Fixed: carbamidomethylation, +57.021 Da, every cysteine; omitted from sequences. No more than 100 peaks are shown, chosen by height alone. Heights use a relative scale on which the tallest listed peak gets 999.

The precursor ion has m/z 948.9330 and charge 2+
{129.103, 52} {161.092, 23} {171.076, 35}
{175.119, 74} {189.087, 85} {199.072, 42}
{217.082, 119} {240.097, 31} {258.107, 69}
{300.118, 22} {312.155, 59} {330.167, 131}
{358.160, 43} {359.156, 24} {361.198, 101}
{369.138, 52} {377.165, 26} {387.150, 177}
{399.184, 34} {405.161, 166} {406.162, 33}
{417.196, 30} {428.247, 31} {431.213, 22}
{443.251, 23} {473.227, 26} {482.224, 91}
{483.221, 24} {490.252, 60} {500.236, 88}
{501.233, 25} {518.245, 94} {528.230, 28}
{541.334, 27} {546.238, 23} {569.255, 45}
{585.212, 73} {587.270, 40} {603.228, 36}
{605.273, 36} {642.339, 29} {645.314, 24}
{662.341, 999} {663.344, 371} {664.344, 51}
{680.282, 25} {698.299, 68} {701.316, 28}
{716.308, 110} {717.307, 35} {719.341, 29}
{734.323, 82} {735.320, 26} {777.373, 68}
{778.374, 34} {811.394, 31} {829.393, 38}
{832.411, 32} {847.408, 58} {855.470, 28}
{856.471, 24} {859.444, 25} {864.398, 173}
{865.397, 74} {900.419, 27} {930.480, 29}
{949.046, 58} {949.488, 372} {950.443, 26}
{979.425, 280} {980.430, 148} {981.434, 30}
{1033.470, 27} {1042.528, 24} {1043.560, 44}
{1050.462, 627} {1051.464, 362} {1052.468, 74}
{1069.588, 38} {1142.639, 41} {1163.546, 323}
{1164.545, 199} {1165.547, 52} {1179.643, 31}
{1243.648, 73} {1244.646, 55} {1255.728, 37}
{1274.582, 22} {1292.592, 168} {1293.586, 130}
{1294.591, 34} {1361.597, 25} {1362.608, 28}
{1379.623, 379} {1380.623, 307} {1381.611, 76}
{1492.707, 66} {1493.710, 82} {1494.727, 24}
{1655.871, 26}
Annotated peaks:
662.341 y5
1050.462 y9
1379.623 y12
663.344 y5 M+1
1051.464 y9 M+1
1163.546 y10
1380.623 y12 M+1
979.425 y8
1164.545 y10 M+1
387.150 b4-H2O
864.398 y7
1292.592 y11
405.161 b4
980.430 y8 M+1
330.167 internal SEL
1293.586 y11 M+1
217.082 internal SE
716.308 b7-H2O
361.198 y2
518.245 b5
500.236 b5-H2O
189.087 b2
1493.710 y13 M+1
734.323 b7
865.397 y7 M+1
175.119 y1
1052.468 y9 M+2
258.107 b3-H2O
777.373 y6
1492.707 y13
490.252 a5
312.155 internal SEL-H2O
847.408 b8
1165.547 y10 M+2
664.344 y5 M+2
199.072 internal SE-H2O
587.270 b6-H2O
829.393 b8-H2O
605.273 b6
717.307 b7-H2O M+1
171.076 b2-H2O
778.374 y6 M+1
1294.591 y11 M+2
406.162 b4 M+1
981.434 y8 M+2
417.196 internal SELS
1033.470 b10
377.165 a4
735.320 b7 M+1
645.314 y5-NH3
161.092 a2
443.251 internal LSEI
300.118 internal SDP
431.213 internal TSEL
1274.582 y11-H2O
First choice: STSELSEIADSDPGFWR - confident, 99%
PTMs: none
Chemical formula: C82H121N21O31
Theoretical neutral mass: 1895.8537 Da
Error: -1.2 ppm
Explained intensity: 78%
Backbone bonds with an ion: 12 of 16
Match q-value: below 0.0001
Order not fixed by the main ion series: S1-T2, S3-E4, P13-F15

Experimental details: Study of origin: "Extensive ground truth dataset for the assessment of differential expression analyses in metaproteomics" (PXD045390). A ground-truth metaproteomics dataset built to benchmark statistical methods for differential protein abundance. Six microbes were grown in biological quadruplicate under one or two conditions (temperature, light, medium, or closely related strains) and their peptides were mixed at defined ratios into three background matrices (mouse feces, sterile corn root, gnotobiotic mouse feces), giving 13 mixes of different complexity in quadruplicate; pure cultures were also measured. Digest: trypsin. Tandem mass spectra were obtained on Orbitrap Exploris 480 by means of HCD fragmentation.